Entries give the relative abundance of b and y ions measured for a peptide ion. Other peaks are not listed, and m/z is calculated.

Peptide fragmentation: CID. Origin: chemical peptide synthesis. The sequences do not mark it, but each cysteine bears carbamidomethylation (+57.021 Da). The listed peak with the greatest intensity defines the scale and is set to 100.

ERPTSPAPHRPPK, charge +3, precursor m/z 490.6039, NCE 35
(147.113 1%) = y1
(171.113 1%) = y3^2
(192.106 1%) = b3^2
(242.629 1%) = b4^2
(244.166 2%) = y2
(249.163 1%) = y4^2
(286.145 6%) = b5^2
(286.151 6%) = b2
(317.693 12%) = y5^2
(334.672 16%) = b6^2
(341.218 11%) = y3
(366.219 100%) = y6^2
(370.190 14%) = b7^2
(383.204 1%) = b3
(401.738 1%) = y7^2
(418.717 3%) = b8^2
(450.264 10%) = y8^2
(484.251 1%) = b4
(493.780 1%) = y9^2
(497.319 13%) = y4
(544.304 3%) = y10^2
(565.297 12%) = b10^2
(571.283 26%) = b5
(592.830 19%) = y11^2
(613.823 1%) = b11^2
(634.378 21%) = y5
(662.349 2%) = b12^2
(668.336 1%) = b6
(731.431 58%) = y6
(739.373 77%) = b7
(802.468 4%) = y7
(836.426 1%) = b8
(899.521 1%) = y8
(973.485 1%) = b9
(986.553 1%) = y9
(1087.601 1%) = y10
(1129.586 1%) = b10
(1184.653 1%) = y11

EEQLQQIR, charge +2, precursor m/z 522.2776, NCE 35
(175.119 35%) = y1
(259.092 4%) = b2
(272.664 1%) = y4^2
(288.203 44%) = y2
(329.206 1%) = y5^2
(387.151 5%) = b3
(393.235 21%) = y6^2
(416.262 100%) = y3
(457.756 3%) = y7^2
(500.235 8%) = b4
(544.320 96%) = y4
(628.294 7%) = b5
(657.404 34%) = y5
(756.352 5%) = b6
(785.463 16%) = y6
(869.436 11%) = b7
(914.505 1%) = y7

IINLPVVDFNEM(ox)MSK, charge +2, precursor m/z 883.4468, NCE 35
(341.218 20%) = b3
(365.185 1%) = y3
(451.691 1%) = y7^2
(454.302 17%) = b4
(509.204 1%) = y8^2
(512.221 3%) = y4
(551.355 2%) = b5
(558.739 1%) = y9^2
(608.273 1%) = y10^2
(641.263 3%) = y5
(650.424 5%) = b6
(656.799 10%) = y11^2
(713.341 6%) = y12^2
(749.492 7%) = b7
(755.306 5%) = y6
(770.363 18%) = y13^2
(826.905 7%) = y14^2
(864.519 8%) = b8
(902.375 5%) = y7
(1011.587 2%) = b9
(1017.402 28%) = y8
(1116.470 10%) = y9
(1125.630 1%) = b10
(1215.538 4%) = y10
(1254.673 3%) = b11
(1312.591 100%) = y11
(1401.708 3%) = b12
(1425.675 5%) = y12
(1532.749 1%) = b13
(1539.718 3%) = y13
(1619.781 1%) = b14

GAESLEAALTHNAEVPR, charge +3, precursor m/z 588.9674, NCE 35
(175.119 1%) = y1
(186.124 1%) = y3^2
(250.645 1%) = y4^2
(258.108 4%) = b3
(272.172 5%) = y2
(286.164 1%) = y5^2
(343.185 1%) = y6^2
(345.140 4%) = b4
(371.240 14%) = y3
(411.714 21%) = y7^2
(458.225 16%) = b5
(462.238 25%) = y8^2
(500.283 25%) = y4
(518.780 29%) = y9^2
(540.770 19%) = b11^2
(554.299 25%) = y10^2
(571.320 10%) = y5
(587.267 1%) = b6
(589.817 1%) = y11^2
(597.791 2%) = b12^2
(633.310 21%) = b13^2
(654.339 100%) = y12^2
(658.304 8%) = b7
(685.363 14%) = y6
(697.831 15%) = b14^2
(710.881 29%) = y13^2
(729.341 12%) = b8
(747.365 4%) = b15^2
(754.397 58%) = y14^2
(818.918 40%) = y15^2
(822.422 2%) = y7
(842.425 8%) = b9
(854.437 1%) = y16^2
(923.469 1%) = y8
(943.473 6%) = b10
(1036.553 1%) = y9
(1080.532 1%) = b11
(1178.628 1%) = y11
(1194.575 1%) = b12
(1265.612 1%) = b13
(1394.655 1%) = b14

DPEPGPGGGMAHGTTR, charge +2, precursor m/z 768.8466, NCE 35
(276.167 1%) = y2
(342.130 1%) = b3
(377.214 1%) = y3
(415.701 1%) = y8^2
(434.236 2%) = y4
(439.182 1%) = b4
(444.211 1%) = y9^2
(472.722 1%) = y10^2
(496.204 1%) = b5
(521.248 7%) = y11^2
(549.759 4%) = y12^2
(571.295 2%) = y5
(580.743 1%) = b13^2
(593.257 1%) = b6
(598.285 100%) = y13^2
(642.332 2%) = y6
(650.278 1%) = b7
(662.807 6%) = y14^2
(681.791 1%) = b15^2
(707.299 1%) = b8
(711.333 99%) = y15^2
(773.372 1%) = y7
(830.394 1%) = y8
(887.415 2%) = y9
(895.361 1%) = b10
(944.437 1%) = y10
(966.399 1%) = b11
(1041.489 3%) = y11
(1098.511 2%) = y12
(1103.458 1%) = b12
(1160.479 1%) = b13
(1195.564 6%) = y13
(1261.527 1%) = b14
(1324.606 1%) = y14
(1362.574 1%) = b15

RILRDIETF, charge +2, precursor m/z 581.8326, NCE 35
(166.086 3%) = y1
(267.134 13%) = y2
(270.192 9%) = b2
(327.706 100%) = b5^2
(383.277 8%) = b3
(384.248 5%) = b6^2
(396.177 1%) = y3
(447.240 1%) = y7^2
(448.769 52%) = b7^2
(499.293 49%) = b8^2
(503.782 2%) = y8^2
(509.261 1%) = y4
(539.378 5%) = b4
(624.288 1%) = y5
(654.405 9%) = b5
(767.489 1%) = b6
(780.389 3%) = y6
(893.473 4%) = y7
(896.531 2%) = b7
(997.579 5%) = b8
(1006.557 10%) = y8

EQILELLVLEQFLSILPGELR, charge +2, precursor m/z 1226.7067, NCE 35
(371.193 1%) = b3
(474.267 2%) = y4
(484.277 5%) = b4
(571.320 75%) = y5
(613.319 5%) = b5
(684.404 100%) = y6
(701.390 4%) = y12^2
(726.403 4%) = b6
(797.488 12%) = y7
(807.467 3%) = y14^2
(839.487 8%) = b7
(884.520 46%) = y8
(920.551 8%) = y16^2
(938.556 6%) = b8
(997.604 12%) = y9
(1041.614 6%) = y18^2
(1051.640 6%) = b9
(1144.672 11%) = y10
(1162.185 6%) = y20^2
(1180.682 18%) = b10
(1272.731 5%) = y11
(1308.741 2%) = b11
(1401.774 3%) = y12
(1455.809 19%) = b12
(1514.858 5%) = y13
(1568.893 35%) = b13
(1613.926 2%) = y14
(1655.925 13%) = b14
(1727.010 1%) = y15
(1769.010 22%) = b15
(1840.094 1%) = y16
(1882.094 73%) = b16
(1969.137 1%) = y17
(1979.146 2%) = b17

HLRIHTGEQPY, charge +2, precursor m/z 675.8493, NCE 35
(182.081 1%) = y1
(251.150 8%) = b2
(279.134 47%) = y2
(329.201 1%) = b5^2
(379.725 1%) = b6^2
(407.193 11%) = y3
(407.251 11%) = b3
(408.235 3%) = b7^2
(416.185 7%) = y7^2
(472.727 14%) = y8^2
(472.757 14%) = b8^2
(520.335 8%) = b4
(536.786 100%) = b9^2
(585.312 34%) = b10^2
(593.257 10%) = y5
(607.320 7%) = y10^2
(657.394 78%) = b5
(694.304 10%) = y6
(758.442 7%) = b6
(815.464 4%) = b7
(831.363 5%) = y7
(944.447 33%) = y8
(944.506 33%) = b8
(1072.565 76%) = b9
(1100.548 13%) = y9
(1169.617 1%) = b10
(1213.632 4%) = y10

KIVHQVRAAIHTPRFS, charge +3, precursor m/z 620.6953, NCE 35
(205.113 1%) = y3^2
(242.186 2%) = b2
(253.118 1%) = y2
(304.164 1%) = y5^2
(341.255 3%) = b3
(353.224 1%) = b6^2
(372.693 5%) = y6^2
(409.219 1%) = y3
(429.235 1%) = y7^2
(431.275 2%) = b7^2
(478.314 3%) = b4
(500.272 3%) = y9^2
(502.312 12%) = b9^2
(506.272 11%) = y4
(558.854 20%) = b10^2
(578.323 26%) = y10^2
(606.372 17%) = b5
(607.320 12%) = y5
(627.857 6%) = y11^2
(677.907 7%) = b12^2
(691.886 24%) = y12^2
(705.441 2%) = b6
(726.433 3%) = b13^2
(744.379 15%) = y6
(760.416 53%) = y13^2
(804.484 2%) = b14^2
(809.950 100%) = y14^2
(857.463 10%) = y7
(861.542 2%) = b7
(866.492 52%) = y15^2
(928.500 1%) = y8
(932.579 1%) = b8
(999.537 3%) = y9
(1003.616 1%) = b9
(1116.700 2%) = b10
(1155.638 1%) = y10
(1253.759 1%) = b11
(1254.707 1%) = y11

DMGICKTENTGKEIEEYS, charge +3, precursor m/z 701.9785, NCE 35
(247.075 2%) = b2
(269.113 4%) = y2
(304.096 2%) = b3
(353.157 1%) = b6^2
(398.156 2%) = y3
(403.680 1%) = b7^2
(417.180 1%) = b4
(449.214 1%) = y7^2
(468.202 1%) = b8^2
(525.223 2%) = b9^2
(527.198 3%) = y4
(528.248 2%) = y9^2
(575.747 4%) = b10^2
(577.211 2%) = b5
(585.270 4%) = y10^2
(604.258 2%) = b11^2
(640.282 6%) = y5
(649.791 10%) = y11^2
(668.305 3%) = b12^2
(705.306 1%) = b6
(732.827 2%) = b13^2
(764.362 1%) = y13^2
(769.325 2%) = y6
(789.369 14%) = b14^2
(806.354 1%) = b7
(844.378 10%) = y14^2
(853.890 17%) = b15^2
(897.420 1%) = y7
(900.920 3%) = y15^2
(918.411 100%) = b16^2
(929.430 11%) = y16^2
(935.396 3%) = b8
(954.441 1%) = y8
(994.951 1%) = y17^2
(999.943 47%) = b17^2
(1049.439 1%) = b9
(1055.489 1%) = y9
(1150.487 1%) = b10
(1169.532 1%) = y10
(1207.508 1%) = b11
(1399.622 1%) = y12
(1577.730 1%) = b14

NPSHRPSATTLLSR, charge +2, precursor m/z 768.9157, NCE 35
(299.135 1%) = b3
(375.235 3%) = y3
(381.229 4%) = y7^2
(436.194 3%) = b4
(474.736 2%) = b9^2
(488.319 4%) = y4
(525.260 8%) = b10^2
(551.322 8%) = y10^2
(581.802 11%) = b11^2
(589.367 7%) = y5
(592.295 19%) = b5
(619.852 13%) = y11^2
(638.344 13%) = b12^2
(663.368 33%) = y12^2
(689.348 2%) = b6
(690.414 9%) = y6
(711.894 41%) = y13^2
(761.452 10%) = y7
(847.417 3%) = b8
(848.484 1%) = y8
(945.536 100%) = y9
(1049.512 3%) = b10
(1101.637 3%) = y10
(1162.596 4%) = b11
(1238.696 1%) = y11
(1275.680 10%) = b12
(1362.712 8%) = b13